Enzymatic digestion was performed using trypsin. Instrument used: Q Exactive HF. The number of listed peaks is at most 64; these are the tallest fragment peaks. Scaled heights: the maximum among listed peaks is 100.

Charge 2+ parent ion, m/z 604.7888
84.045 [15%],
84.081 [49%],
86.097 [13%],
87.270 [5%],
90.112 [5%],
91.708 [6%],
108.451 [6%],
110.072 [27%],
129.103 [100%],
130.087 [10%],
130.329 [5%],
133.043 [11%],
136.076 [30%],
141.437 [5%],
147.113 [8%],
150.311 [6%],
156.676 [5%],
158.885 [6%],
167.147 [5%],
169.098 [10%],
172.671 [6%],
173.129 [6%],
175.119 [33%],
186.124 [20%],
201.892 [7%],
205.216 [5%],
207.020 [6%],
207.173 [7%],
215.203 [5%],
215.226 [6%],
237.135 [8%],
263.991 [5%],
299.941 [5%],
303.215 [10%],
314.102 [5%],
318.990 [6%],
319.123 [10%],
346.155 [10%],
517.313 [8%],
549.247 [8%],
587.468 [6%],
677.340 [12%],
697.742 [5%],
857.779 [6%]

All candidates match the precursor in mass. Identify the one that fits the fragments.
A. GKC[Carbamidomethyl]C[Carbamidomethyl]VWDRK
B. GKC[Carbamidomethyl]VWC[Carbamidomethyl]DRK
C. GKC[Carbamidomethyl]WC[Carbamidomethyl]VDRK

Which one? C, GKC[Carbamidomethyl]WC[Carbamidomethyl]VDRK.

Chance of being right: 99%
Peak assignments:
  84.081 immonium K-NH3
  129.103 y(1)-H2O+
  130.087 y(1)-NH3+
  133.043 immonium C(cam)
  147.113 y(1)+
  169.098 b(2)-NH3+
  186.124 b(2)+
  303.215 y(2)+
  346.155 b(3)+
  517.313 y(4)+
  677.340 y(5)+